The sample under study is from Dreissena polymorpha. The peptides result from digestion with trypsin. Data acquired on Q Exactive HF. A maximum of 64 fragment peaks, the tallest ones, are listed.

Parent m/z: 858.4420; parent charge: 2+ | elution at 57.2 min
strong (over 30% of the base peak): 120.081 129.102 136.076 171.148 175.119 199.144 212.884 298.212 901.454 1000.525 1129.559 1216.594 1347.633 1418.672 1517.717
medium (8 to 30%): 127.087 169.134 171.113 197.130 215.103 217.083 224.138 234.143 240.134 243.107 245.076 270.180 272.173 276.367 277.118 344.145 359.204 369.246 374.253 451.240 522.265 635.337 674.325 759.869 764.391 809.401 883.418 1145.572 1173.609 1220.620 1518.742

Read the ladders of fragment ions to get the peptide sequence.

Precursor at m/z 858.4420 and 2+, hence neutral mass 1714.869 Da.

The y-ion series, read from the C-terminus, with a start of 19.018 (water plus a proton):
y1 175.119: +156.101 = R
y2 272.173: +97.054 = P
y3 359.204: +87.031 = S
y4 522.265: +163.061 = Y
y6 764.391: +242.126 = perhaps E + L/I, or K + N (order unknown)
y7 901.454: +137.063 = H
y8 1000.525: +99.071 = V
y9 1129.559: +129.034 = E
y10 1216.594: +87.035 = S
y11 1347.633: +131.039 = M
y12 1418.672: +71.039 = A
Mass difference, last y ion to MH+: 297.20 = an unresolved gap

b ladder as read from the N-terminus, with a proton (1.007) as the base:
b2 199.144: +198.137 = maybe V + V
b3 298.212: +99.068 = V
b4 369.246: +71.034 = A

These steps get as far as (198.137 Da)VAMSEVH(242.126 Da)YSPR, leaving the gaps open.

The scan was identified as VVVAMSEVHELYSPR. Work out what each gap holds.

198.137: VV, 198.137 by calculation
242.126: EL, 242.127 by calculation
Calculated mass 1714.871 Da; observed 1714.869 Da.

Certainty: confident
Interpreted peaks: 1216.594 -> y10, 199.144 -> b2, 901.454 -> y7, 171.148 -> a2, 175.119 -> y1, 1418.672 -> y12, 298.212 -> b3, 1347.633 -> y11, 1000.525 -> y8, 136.076 -> Y immonium, 1517.717 -> y13, 1129.559 -> y9, 764.391 -> y6, 369.246 -> b4, 171.113 -> VA internal, 674.325 -> y11++, 272.173 -> y2, 522.265 -> y4, 270.180 -> VVA internal, 359.204 -> y3, 217.083 -> SE internal